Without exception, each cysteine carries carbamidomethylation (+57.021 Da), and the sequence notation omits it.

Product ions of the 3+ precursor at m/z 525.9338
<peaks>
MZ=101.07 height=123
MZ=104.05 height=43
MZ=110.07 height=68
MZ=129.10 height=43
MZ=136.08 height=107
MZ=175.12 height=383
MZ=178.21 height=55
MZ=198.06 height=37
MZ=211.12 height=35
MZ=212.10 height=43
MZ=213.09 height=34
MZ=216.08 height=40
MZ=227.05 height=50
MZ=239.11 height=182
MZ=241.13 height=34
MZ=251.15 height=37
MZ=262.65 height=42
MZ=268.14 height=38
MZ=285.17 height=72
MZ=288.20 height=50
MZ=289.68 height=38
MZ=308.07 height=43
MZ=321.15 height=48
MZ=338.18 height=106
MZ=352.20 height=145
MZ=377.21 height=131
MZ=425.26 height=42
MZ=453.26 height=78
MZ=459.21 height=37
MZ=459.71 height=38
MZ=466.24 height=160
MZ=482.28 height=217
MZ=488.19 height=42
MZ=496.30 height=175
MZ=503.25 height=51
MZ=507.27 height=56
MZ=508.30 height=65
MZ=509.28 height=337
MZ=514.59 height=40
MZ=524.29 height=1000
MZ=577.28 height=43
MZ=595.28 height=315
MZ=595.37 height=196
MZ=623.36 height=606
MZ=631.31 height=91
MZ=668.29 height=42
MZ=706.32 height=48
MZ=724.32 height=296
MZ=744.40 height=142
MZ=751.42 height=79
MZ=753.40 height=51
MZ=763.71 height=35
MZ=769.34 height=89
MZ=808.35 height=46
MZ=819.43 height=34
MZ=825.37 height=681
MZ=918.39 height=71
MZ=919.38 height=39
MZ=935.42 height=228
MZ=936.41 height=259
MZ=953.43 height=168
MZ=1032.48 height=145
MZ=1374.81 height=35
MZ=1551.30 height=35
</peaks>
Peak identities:
175.12,y1 +R
338.18,y2 +Y
466.24,y3 +Q
595.28,y4 +E
724.32,y5 +E
825.37,y6 +T
953.43,y7 +Q
285.17,b2 +QR
453.26,b4 +PA
524.29,b5 +A
262.65,b5++
623.36,b6 +V
751.42,b7 +Q
321.15,y2-NH3
577.28,y4-H2O
706.32,y5-H2O
808.35,y6-NH3
935.42,y7-H2O
936.41,y7-NH3
268.14,b2-NH3
507.27,b5-NH3
101.07,a1
425.26,a4
496.30,a5
136.08,Y immonium
Interpretation: QRPAAVQTEEQYR
Confidence: confident, 99%
Chemical formula: C66H106N22O23; Calculated mass: 1574.7801 Da; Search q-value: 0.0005; Order taken from the database: Q1-R2, P3-A4

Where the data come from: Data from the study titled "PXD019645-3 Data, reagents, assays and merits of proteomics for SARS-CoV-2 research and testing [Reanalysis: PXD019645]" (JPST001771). Experimental condition: material: cells. Protease used: trypsin. The data come from Orbitrap Fusion Lumos.